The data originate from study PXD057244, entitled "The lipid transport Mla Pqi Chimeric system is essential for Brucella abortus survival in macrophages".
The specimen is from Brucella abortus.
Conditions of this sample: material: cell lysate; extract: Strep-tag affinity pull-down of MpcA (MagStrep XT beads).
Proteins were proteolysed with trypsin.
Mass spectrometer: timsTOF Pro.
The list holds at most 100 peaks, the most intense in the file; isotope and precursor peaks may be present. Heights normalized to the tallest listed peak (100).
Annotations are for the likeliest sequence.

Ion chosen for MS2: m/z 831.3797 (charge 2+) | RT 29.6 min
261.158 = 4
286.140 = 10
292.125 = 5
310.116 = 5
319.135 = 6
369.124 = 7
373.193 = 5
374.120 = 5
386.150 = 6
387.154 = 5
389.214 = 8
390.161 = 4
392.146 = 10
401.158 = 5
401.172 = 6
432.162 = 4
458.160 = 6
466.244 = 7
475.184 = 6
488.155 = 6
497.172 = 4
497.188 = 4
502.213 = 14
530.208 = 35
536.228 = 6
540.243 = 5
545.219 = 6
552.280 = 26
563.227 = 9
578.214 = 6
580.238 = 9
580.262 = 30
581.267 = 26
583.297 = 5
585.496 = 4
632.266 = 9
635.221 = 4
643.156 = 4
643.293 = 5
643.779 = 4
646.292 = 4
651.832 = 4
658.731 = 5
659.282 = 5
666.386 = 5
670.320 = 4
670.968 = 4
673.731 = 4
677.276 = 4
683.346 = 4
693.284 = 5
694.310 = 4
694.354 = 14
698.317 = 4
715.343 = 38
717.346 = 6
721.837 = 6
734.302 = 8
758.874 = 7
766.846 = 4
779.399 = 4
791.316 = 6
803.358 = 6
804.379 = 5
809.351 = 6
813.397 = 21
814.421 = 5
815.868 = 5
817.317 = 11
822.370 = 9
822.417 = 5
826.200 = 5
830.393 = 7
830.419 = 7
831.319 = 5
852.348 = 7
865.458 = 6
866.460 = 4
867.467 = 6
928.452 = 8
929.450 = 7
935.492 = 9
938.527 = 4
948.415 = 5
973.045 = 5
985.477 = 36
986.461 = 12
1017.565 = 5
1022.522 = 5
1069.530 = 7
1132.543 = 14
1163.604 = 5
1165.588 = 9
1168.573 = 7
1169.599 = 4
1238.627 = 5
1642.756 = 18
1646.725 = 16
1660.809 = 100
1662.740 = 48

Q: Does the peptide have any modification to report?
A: No modification to report.

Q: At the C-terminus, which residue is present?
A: K = lysine.

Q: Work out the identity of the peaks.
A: {"261.158": "y(3)", "286.140": "b(3)", "374.120": "int EDE", "389.214": "y(4)", "392.146": "int DEF", "401.172": "b(4)", "502.213": "a(5)", "530.208": "b(5)", "540.243": "int NVYY", "552.280": "y(5)", "659.282": "b(6)-H2O", "677.276": "b(6)", "698.317": "y(6)-NH3", "715.343": "y(6)", "734.302": "b(7)", "814.421": "y(7)", "822.370": "parent-H2O²⁺", "928.452": "y(8)", "929.450": "y(8) isotope", "985.477": "y(9)", "1132.543": "y(10)"}

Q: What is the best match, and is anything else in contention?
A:
* VGEDEFGNVYYQGGK (very strong, 99%)

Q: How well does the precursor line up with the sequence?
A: Using the theoretical m/z of 831.3757, one obtains an error of +4.8 ppm.

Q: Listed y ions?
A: y3, y4, y5, y6, y7, y8, y9 and y10.

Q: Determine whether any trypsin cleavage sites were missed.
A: There are none.

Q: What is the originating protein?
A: NADH:ubiquinone oxidoreductase 17.2 kD subunit (BAB1_0920, Q2YNP7), residues 30 to 44.